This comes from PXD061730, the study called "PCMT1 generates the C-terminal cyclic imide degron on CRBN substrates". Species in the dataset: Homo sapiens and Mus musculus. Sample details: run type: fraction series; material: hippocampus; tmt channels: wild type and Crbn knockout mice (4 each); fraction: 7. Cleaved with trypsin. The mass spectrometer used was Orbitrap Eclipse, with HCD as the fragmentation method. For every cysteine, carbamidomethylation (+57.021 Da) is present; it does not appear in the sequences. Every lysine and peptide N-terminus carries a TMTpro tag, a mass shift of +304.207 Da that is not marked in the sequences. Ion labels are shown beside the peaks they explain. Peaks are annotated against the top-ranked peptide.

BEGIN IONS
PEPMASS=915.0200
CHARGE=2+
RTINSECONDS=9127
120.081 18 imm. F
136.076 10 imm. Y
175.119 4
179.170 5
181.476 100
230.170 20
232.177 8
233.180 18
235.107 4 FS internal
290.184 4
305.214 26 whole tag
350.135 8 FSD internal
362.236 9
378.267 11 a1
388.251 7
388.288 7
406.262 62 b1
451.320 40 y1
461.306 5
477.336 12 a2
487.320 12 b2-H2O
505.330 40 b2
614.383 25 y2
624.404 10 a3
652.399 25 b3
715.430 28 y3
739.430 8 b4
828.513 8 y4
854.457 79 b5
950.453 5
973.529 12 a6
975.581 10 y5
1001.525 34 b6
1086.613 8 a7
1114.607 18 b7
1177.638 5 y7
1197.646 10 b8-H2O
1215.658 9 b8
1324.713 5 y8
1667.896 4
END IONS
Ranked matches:
  TVFSDFLTYK, 99%
Modifications: only the fixed ones
Molecular formula: C75[13C]14H135N13[15N]4O23
Calculated mass: 1828.0268 Da
Precursor mass error: -0.7 ppm
Backbone bonds with an ion: 9 of 9
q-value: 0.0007
From protein: Cathepsin B (Ctsb, P10605)
Residues: 254-263
Termini: one end was not made by the enzyme
Residues whose order the peaks leave open: none